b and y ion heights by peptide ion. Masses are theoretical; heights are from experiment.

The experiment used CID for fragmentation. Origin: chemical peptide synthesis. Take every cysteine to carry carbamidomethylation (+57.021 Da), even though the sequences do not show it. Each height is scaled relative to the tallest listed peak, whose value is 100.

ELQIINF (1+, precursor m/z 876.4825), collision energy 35
280.13 1 y2+
371.19 18 b3+
393.21 2 y3+
484.28 43 b4+
506.30 4 y4+
597.36 100 b5+
634.36 9 y5+
711.40 39 b6+

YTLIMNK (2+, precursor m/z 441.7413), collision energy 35
261.16 3 y2+
265.12 35 b2+
309.69 2 y5++
360.21 16 y6++
378.20 4 b3+
392.20 17 y3+
491.29 7 b4+
505.28 25 y4+
618.36 100 y5+
622.33 2 b5+
719.41 12 y6+

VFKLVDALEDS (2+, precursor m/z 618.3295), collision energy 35
221.08 8 y2+
247.14 6 b2+
350.12 12 y3+
351.71 1 b6++
375.24 6 b3+
387.23 1 b7++
463.20 17 y4+
488.32 8 b4+
495.26 15 y9++
508.29 7 b9++
534.24 15 y5+
565.81 57 b10++
568.80 18 y10++
587.39 100 b5+
649.27 35 y6+
702.42 17 b6+
748.34 8 y7+
773.46 21 b7+
861.42 17 y8+
886.54 49 b8+
989.51 24 y9+
1015.58 30 b9+
1130.61 3 b10+
1136.58 2 y10+

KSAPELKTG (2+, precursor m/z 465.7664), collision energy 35
177.09 24 y2+
216.13 7 b2+
287.17 24 b3+
305.18 7 y3+
322.68 2 y6++
358.20 5 y7++
377.73 5 b7++
384.22 5 b4+
401.72 7 y8++
418.27 24 y4+
428.25 44 b8++
513.27 27 b5+
626.35 32 b6+
644.36 44 y6+
715.40 15 y7+
754.45 100 b7+
802.43 54 y8+

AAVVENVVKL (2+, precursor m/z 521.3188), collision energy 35
242.15 15 b3+
260.20 38 y2+
341.22 10 b4+
359.27 9 y3+
450.28 24 y8++
455.77 100 b9++
458.33 3 y4+
470.26 8 b5+
485.80 4 y9++
572.38 6 y5+
584.30 4 b6+
683.37 13 b7+
701.42 23 y6+
782.44 77 b8+
800.49 28 y7+
899.56 13 y8+
910.54 35 b9+

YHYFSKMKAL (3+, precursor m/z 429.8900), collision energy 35
132.10 18 y1+
166.12 3 y3++
203.14 4 y2+
231.64 10 y4++
295.69 4 y5++
301.13 59 b2+
306.13 13 b4++
331.23 5 y3+
339.20 4 y6++
349.65 11 b5++
412.74 32 y7++
413.70 2 b6++
462.27 23 y4+
464.19 9 b3+
494.27 100 y8++
543.27 11 b8++
562.80 54 y9++
578.78 25 b9++
590.37 4 y5+
611.26 14 b4+
677.40 7 y6+
698.29 4 b5+
824.47 2 y7+
826.39 1 b6+

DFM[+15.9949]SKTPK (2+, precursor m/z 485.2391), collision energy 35
147.11 3 y1+
244.17 14 y2+
263.10 8 b2+
313.14 3 b5++
345.21 20 y3+
354.19 14 y6++
363.66 3 b6++
410.14 12 b3+
412.19 6 b7++
427.73 100 y7++
473.31 24 y4+
497.17 5 b4+
560.34 20 y5+
625.27 9 b5+
707.38 12 y6+
726.31 15 b6+
823.37 6 b7+

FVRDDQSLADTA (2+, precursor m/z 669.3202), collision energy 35
306.13 4 y3+
377.17 3 y4+
381.18 1 b6++
403.25 3 b3+
424.70 2 b7++
481.24 4 b8++
490.25 5 y5+
516.76 3 b9++
518.27 4 b4+
546.25 4 y10++
574.27 24 b10++
577.28 6 y6+
595.79 3 y11++
624.80 100 b11++
633.30 30 b5+
761.36 10 b6+
820.37 2 y8+
848.39 7 b7+
935.40 2 y9+
961.47 31 b8+
1032.51 30 b9+
1091.50 2 y10+
1147.54 18 b10+

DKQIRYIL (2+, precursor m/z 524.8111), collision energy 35
244.13 8 b2+
245.19 2 y2+
321.19 1 b5++
372.19 8 b3+
403.25 8 y6++
408.25 1 y3+
459.26 100 b7++
467.30 45 y7++
485.27 7 b4+
564.35 15 y4+
641.37 11 b5+
677.43 31 y5+
804.44 15 b6+
805.49 53 y6+
917.52 8 b7+

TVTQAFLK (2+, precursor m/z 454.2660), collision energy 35
147.11 11 y1+
201.12 27 b2+
260.20 14 y2+
302.17 3 b3+
354.21 7 y6++
403.74 1 y7++
407.27 3 y3+
430.23 2 b4+
478.30 3 y4+
501.27 2 b5+
606.36 5 y5+
648.34 57 b6+
707.41 100 y6+
761.42 48 b7+

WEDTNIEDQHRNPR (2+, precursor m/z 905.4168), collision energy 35
272.17 3 y2+
386.21 6 y3+
431.16 2 b3+
461.73 4 y7++
526.26 2 y8++
532.20 1 b4+
542.32 2 y4+
582.80 2 y9++
634.76 2 b10++
639.82 3 y10++
646.25 3 b5+
679.37 3 y5+
690.34 100 y11++
747.86 41 y12++
759.33 8 b6+
769.83 3 b12++
807.43 73 y6+
812.38 1 y13++
818.36 2 b13++
888.37 25 b7+
922.46 7 y7+
1003.40 17 b8+
1268.52 2 b10+
1424.62 3 b11+
1538.66 7 b12+
1635.71 1 b13+

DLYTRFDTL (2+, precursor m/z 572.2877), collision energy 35
229.12 35 b2+
233.15 22 y2+
348.18 8 y3+
392.18 22 b3+
458.23 48 y7++
493.23 18 b4+
495.24 20 y4+
506.74 77 b8++
649.33 38 b5+
651.35 22 y5+
752.39 67 y6+
796.40 15 b6+
911.43 48 b7+
915.46 100 y7+
1012.47 40 b8+